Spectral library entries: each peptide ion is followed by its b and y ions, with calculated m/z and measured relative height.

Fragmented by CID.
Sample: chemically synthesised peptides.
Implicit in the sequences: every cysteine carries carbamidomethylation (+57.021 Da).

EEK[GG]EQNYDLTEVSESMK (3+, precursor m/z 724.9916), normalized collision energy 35
247.6176/3 (y4(2+)); 251.1188/1 (b3(2+)); 259.0925/5 (b2); 278.1533/6 (y2); 291.1336/1 (y5(2+))
315.6401/2 (b4(2+)); 340.6678/5 (y6(2+)); 365.1853/17 (y3); 405.1891/5 (y7(2+)); 436.6909/5 (b6(2+))
455.7130/19 (y8(2+)); 494.2279/44 (y4); 501.2303/13 (b3); 512.2550/18 (y9(2+)); 518.2225/13 (b7(2+))
569.7684/5 (y10(2+)); 581.2599/84 (y5); 630.2729/9 (b4); 632.2780/51 (b9(2+)); 651.3001/26 (y11(2+))
680.3284/92 (y6); 682.8019/36 (b10(2+)); 708.3216/48 (y12(2+)); 747.3232/23 (b11(2+)); 758.3315/7 (b5)
772.3509/11 (y13(2+)); 796.8574/27 (b12(2+)); 809.3710/88 (y7); 836.8722/9 (y14(2+)); 840.3734/25 (b13(2+))
872.3745/8 (b6); 904.8947/12 (b14(2+)); 910.4186/100 (y8); 948.4107/52 (b15(2+)); 957.9411/19 (y15(2+))
1013.9310/10 (b16(2+)); 1022.4624/4 (y16(2+)); 1023.5027/23 (y9); 1035.4377/5 (b7); 1138.5297/27 (y10)
1150.4647/8 (b8); 1263.5488/3 (b9); 1301.5930/4 (y11); 1364.5964/1 (b10)

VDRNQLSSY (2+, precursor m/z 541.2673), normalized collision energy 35
182.0812/28 (y1); 215.1026/3 (b2); 243.1270/3 (b4(2+)); 269.1132/53 (y2); 356.1452/34 (y3)
363.6983/22 (b6(2+)); 371.2037/10 (b3); 407.2143/7 (b7(2+)); 434.2196/7 (y7(2+)); 450.7303/26 (b8(2+))
469.2293/21 (y4); 485.2467/26 (b4); 491.7331/38 (y8(2+)); 597.2878/2 (y5); 613.3052/24 (b5)
711.3308/7 (y6); 726.3893/100 (b6); 813.4213/83 (b7); 867.4319/9 (y7); 900.4534/29 (b8)

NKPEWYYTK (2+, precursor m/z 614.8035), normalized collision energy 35
243.1452/11 (b2); 411.2238/1 (y3); 469.2405/1 (b4); 493.7346/4 (y7(2+)); 557.7820/7 (y8(2+))
574.2871/3 (y4); 760.3665/4 (y5); 818.3832/1 (b6); 889.4091/1 (y6); 981.4465/2 (b7)
986.4618/100 (y7); 1082.4941/2 (b8)

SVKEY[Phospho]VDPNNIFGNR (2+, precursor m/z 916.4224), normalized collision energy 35
346.1833/4 (y3); 444.2453/3 (b4); 493.2518/10 (y4); 606.3358/4 (y5); 687.2750/6 (b5)
720.3787/3 (y6); 759.3246/2 (y12(2+)); 786.3433/10 (b6); 823.3721/26 (y13(2+)); 829.3665/2 (b14(2+))
834.4217/2 (y7); 872.9064/2 (y14(2+)); 901.3703/53 (b7); 931.4744/100 (y8); 1046.5013/21 (y9)
1112.4659/2 (b9); 1145.5698/9 (y10); 1226.5089/2 (b10); 1339.5930/8 (b11); 1388.5995/5 (y11)
1486.6614/3 (b12); 1517.6421/4 (y12); 1657.7258/2 (b14)

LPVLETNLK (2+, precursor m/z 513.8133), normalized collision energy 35
211.1441/6 (b2); 310.2125/8 (b3); 374.2398/1 (y3); 408.7449/3 (y7(2+)); 423.2966/4 (b4)
457.2713/100 (y8(2+)); 475.2875/6 (y4); 552.3392/2 (b5); 604.3301/17 (y5); 717.4141/28 (y6)
816.4825/26 (y7); 880.5139/1 (b8); 913.5353/7 (y8)

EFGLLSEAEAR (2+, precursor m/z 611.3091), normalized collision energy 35
246.1561/8 (y2); 277.1183/3 (b2); 288.1428/2 (y5(2+)); 334.1397/4 (b3); 375.1987/11 (y3)
444.7429/1 (y8(2+)); 446.2358/18 (y4); 447.2238/11 (b4); 473.2536/3 (y9(2+)); 546.7878/1 (y10(2+))
560.3079/15 (b5); 575.2784/21 (y5); 647.3399/3 (b6); 662.3104/100 (y6); 775.3945/84 (y7)
776.3825/20 (b7); 847.4196/2 (b8); 888.4785/3 (y8); 945.5000/16 (y9); 976.4622/3 (b9)
1047.4993/1 (b10)

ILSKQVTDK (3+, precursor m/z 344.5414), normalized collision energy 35
147.1128/1 (y1); 227.1754/13 (b2); 363.1874/2 (y3); 403.2243/100 (y7(2+)); 443.2556/2 (b8(2+))
459.7664/32 (y8(2+)); 462.2558/1 (y4); 590.3144/1 (y5)

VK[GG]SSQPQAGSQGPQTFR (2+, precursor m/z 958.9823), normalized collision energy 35
322.1874/2 (y2); 342.2136/7 (b2); 423.2350/4 (y3); 429.2456/5 (b3); 516.2776/3 (b4)
637.3178/3 (y12(2+)); 644.3362/29 (b5); 648.3464/10 (y5); 705.3679/27 (y6); 741.3890/1 (b6)
788.3792/1 (y15(2+)); 833.4265/8 (y7); 869.4476/9 (b7); 909.4481/4 (y16(2+)); 920.4584/7 (y8)
940.4847/15 (b8); 977.4799/27 (y9); 997.5061/3 (b9); 1048.5171/16 (y10); 1084.5382/4 (b10)
1176.5756/3 (y11); 1212.5967/11 (b11); 1269.6182/5 (b12); 1273.6284/100 (y12); 1401.6870/6 (y13)
1488.7190/8 (y14); 1494.7295/3 (b14); 1575.7510/20 (y15); 1595.7772/2 (b15); 1742.8456/4 (b16)

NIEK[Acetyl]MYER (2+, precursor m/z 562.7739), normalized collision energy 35
175.1190/3 (y1); 228.1343/19 (b2); 299.6363/2 (y4(2+)); 304.1616/9 (y2); 357.1768/8 (b3)
449.2104/15 (y6(2+)); 467.2249/15 (y3); 505.7524/10 (y7(2+)); 527.2824/11 (b4); 598.2654/17 (y4)
658.3229/7 (b5); 768.3709/25 (y5); 821.3862/6 (b6); 897.4135/100 (y6); 950.4288/6 (b7)

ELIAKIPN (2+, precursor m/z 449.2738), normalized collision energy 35
230.1135/100 (y2); 243.1339/24 (b2); 328.2105/52 (y6(2+)); 343.1976/43 (y3); 356.2180/24 (b3)
383.2471/33 (b7(2+)); 427.2551/33 (b4); 471.2926/90 (y4); 542.3297/95 (y5); 655.4138/57 (y6)
668.4341/14 (b6); 765.4869/29 (b7)

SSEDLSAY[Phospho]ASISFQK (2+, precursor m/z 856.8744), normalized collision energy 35
275.1714/3 (y2); 304.1139/4 (b3); 390.7162/3 (y7(2+)); 419.1409/13 (b4); 422.2398/16 (y3)
509.2718/84 (y4); 512.2310/4 (y8(2+)); 532.2249/18 (b5); 591.2656/4 (y10(2+)); 619.2570/19 (b6)
622.3559/28 (y5); 690.2941/16 (b7); 705.3210/10 (y12(2+)); 709.3879/33 (y6); 769.8423/23 (y13(2+))
780.4250/38 (y7); 813.3584/39 (y14(2+)); 933.3237/12 (b8); 1004.3608/19 (b9); 1023.4547/55 (y8)
1091.3928/21 (b10); 1094.4918/50 (y9); 1181.5238/100 (y10); 1204.4769/20 (b11); 1291.5089/10 (b12)
1294.6079/13 (y11); 1409.6349/7 (y12); 1438.5774/4 (b13); 1538.6775/2 (y13); 1566.6360/7 (b14)

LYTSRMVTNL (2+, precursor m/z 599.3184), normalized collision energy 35
246.1448/14 (y2); 277.1547/16 (b2); 347.1925/44 (y3); 378.2024/5 (b3); 426.2258/2 (b7(2+))
446.2609/8 (y4); 461.2448/5 (y8(2+)); 476.7497/5 (b8(2+)); 533.7711/35 (b9(2+)); 542.7764/13 (y9(2+))
577.3014/19 (y5); 621.3355/13 (b5); 733.4025/3 (y6); 752.3760/11 (b6); 820.4346/11 (y7)
851.4444/100 (b7); 921.4822/54 (y8); 952.4921/33 (b8); 1066.5350/5 (b9); 1084.5455/2 (y9)